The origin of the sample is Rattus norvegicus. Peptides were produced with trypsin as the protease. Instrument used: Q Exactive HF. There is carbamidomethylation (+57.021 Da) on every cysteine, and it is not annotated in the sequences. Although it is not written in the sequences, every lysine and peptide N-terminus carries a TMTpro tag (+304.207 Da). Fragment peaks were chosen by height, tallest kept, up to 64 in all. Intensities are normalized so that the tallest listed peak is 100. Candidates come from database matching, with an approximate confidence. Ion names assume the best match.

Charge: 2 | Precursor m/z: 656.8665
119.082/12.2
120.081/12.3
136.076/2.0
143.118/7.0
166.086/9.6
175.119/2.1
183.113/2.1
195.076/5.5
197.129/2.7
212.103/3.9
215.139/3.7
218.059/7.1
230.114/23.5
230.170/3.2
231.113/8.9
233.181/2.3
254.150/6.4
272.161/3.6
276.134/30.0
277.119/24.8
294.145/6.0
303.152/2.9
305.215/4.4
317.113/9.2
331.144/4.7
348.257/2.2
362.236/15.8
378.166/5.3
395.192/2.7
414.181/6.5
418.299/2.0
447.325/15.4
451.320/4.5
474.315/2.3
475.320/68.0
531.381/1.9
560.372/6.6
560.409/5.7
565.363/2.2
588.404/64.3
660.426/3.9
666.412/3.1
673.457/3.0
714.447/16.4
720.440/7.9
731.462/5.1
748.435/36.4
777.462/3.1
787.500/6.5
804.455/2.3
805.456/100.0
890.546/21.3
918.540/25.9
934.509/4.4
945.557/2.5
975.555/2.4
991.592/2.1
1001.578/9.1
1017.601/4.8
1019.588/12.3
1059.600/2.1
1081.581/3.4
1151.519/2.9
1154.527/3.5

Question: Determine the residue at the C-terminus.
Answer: Phenylalanine [F].

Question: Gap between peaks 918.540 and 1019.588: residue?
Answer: With a residue mass of 101.048, threonine (T) matches the gap of 101.048.

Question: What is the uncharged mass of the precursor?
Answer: Subtract 1.00728 from the m/z and multiply the result by 2: 1311.718 Da.

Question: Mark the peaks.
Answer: 166.086 [y1 +F], 294.145 [y2 +Q], 395.192 [y3 +T], 362.236 [b1 +G], 475.320 [b2 +I], 588.404 [b3 +I], 748.435 [b4 +C], 805.456 [b5 +G], 918.540 [b6 +L], 1019.588 [b7 +T], 276.134 [y2-H2O], 277.119 [y2-NH3], 378.166 [y3-NH3], 1001.578 [b7-H2O], 447.325 [a2], 560.409 [a3], 720.440 [a4], 777.462 [a5], 890.546 [a6], 991.592 [a7], 197.129 [internal LT-H2O], 212.103 [internal TQ-H2O], 215.139 [internal LT], 218.059 [internal CG], 230.114 [internal TQ], 254.150 [internal GLT-H2O], 272.161 [internal GLT], 331.144 [internal ICG], 120.081 [F immonium], 305.215 [intact tag]

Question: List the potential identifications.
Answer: GIICGLTQF (99%)

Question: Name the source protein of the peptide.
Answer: Glycerol kinase (Gk, Q63060), residues 384 to 392; number of other genes with the same peptide: 2.

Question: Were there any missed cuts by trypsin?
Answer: No, none.

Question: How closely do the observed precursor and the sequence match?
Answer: m/z (calc) = 656.8664; error = +0.2 ppm.